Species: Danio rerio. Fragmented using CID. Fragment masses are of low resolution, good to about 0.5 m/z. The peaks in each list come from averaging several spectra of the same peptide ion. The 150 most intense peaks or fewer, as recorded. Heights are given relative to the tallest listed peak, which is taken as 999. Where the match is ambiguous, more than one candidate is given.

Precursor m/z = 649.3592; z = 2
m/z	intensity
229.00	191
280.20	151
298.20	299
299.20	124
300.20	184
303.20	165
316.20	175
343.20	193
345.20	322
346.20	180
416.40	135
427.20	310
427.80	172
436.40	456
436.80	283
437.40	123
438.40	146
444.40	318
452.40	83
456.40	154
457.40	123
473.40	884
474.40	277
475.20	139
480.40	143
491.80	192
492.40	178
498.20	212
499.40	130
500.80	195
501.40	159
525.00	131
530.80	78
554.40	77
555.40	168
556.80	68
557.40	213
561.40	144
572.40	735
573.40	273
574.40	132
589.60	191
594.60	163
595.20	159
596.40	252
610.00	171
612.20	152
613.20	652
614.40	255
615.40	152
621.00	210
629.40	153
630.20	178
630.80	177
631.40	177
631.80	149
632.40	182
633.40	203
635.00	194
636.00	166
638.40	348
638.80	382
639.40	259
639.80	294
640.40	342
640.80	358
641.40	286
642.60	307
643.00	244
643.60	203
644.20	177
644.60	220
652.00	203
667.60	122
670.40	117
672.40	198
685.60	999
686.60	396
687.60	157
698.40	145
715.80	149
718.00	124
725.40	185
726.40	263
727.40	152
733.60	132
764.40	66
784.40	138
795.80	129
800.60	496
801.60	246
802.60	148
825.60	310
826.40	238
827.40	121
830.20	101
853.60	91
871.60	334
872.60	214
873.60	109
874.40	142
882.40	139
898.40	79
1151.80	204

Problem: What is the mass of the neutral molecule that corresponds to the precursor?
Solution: The m/z less the proton mass (1.00728), all multiplied by 2, is 1296.704 Da.

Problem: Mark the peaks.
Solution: 685.60 = y6; 473.40 = y4; 572.40 = y5; 613.20 = b6; 800.60 = y7; 436.40 = y8²⁺; 686.60 = y6 isotope; 640.80 = p-H2O²⁺; 871.60 = y8; 825.60 = b8; 427.20 = b4; 298.20 = b3; 474.40 = y4 isotope; 573.40 = y5 isotope; 726.40 = b7; 801.60 = y7 isotope; 872.60 = y8 isotope; 498.20 = b5; 555.40 = y5-NH3; 303.20 = y2; 456.40 = y4-NH3; 727.40 = b7 isotope; 280.20 = b3-H2O; 882.40 = b9; 416.40 = y3; 853.60 = y8-H2O; 554.40 = y5-H2O

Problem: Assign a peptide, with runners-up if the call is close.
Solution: Q(pyro)SVEADIVGLRK - very strong, 99%

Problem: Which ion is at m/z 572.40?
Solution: The ion observed at m/z 572.40 is y5. It represents the last 5 residues (VGLRK), charge 1+.